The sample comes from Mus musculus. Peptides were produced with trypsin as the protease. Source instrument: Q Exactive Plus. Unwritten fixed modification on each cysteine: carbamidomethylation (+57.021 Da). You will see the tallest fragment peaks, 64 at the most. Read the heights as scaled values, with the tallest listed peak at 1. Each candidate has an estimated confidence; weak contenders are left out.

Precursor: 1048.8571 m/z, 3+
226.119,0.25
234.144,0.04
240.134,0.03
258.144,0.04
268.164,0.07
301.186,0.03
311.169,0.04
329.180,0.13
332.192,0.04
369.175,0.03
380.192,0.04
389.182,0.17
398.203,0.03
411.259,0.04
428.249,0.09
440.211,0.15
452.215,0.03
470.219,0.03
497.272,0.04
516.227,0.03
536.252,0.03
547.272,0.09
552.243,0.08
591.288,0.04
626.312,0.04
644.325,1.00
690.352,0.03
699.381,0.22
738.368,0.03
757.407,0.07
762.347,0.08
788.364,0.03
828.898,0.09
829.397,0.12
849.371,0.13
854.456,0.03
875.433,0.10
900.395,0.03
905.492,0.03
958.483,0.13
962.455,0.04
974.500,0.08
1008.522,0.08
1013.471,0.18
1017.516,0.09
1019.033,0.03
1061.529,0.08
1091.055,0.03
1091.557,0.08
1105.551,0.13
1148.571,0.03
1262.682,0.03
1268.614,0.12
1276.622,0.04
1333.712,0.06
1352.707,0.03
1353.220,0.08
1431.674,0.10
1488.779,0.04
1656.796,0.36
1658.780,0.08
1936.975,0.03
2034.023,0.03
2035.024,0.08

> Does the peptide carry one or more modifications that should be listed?
Yep: oxidation on M11.

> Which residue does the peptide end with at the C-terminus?
K, lysine.

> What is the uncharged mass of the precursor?
Computed: 3143.549 Da. Method: (m/z − 1.00728) × 3.

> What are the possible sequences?
VASAVSPELFM(+15.99)QLVPQYYFSNLPPSESK
ID confidence: confident

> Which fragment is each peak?
  644.325 y6
  1656.796 y14
  226.119 internal PQ
  389.182 internal M(+15.99)QL
  329.180 b4
  958.483 y9
  1105.551 y10
  829.397 y14²⁺ M+1
  1268.614 y11
  1431.674 y12
  828.898 y14²⁺
  547.272 y5
  428.249 b5
  762.347 internal PELFM(+15.99)Q
  552.243 internal PQYY
  757.407 y7
  311.169 b4-H2O
  234.144 y2
  258.144 b3
  626.312 y6-H2O
  497.272 b6-H2O
  1276.622 b12
  1488.779 b14
  240.134 b3-H2O
  301.186 a4
  854.456 b9
  1148.571 b11
  536.252 internal LFM(+15.99)Q

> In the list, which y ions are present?
y2, y5, y6, y7, y9, y10, y11, y12 and y14.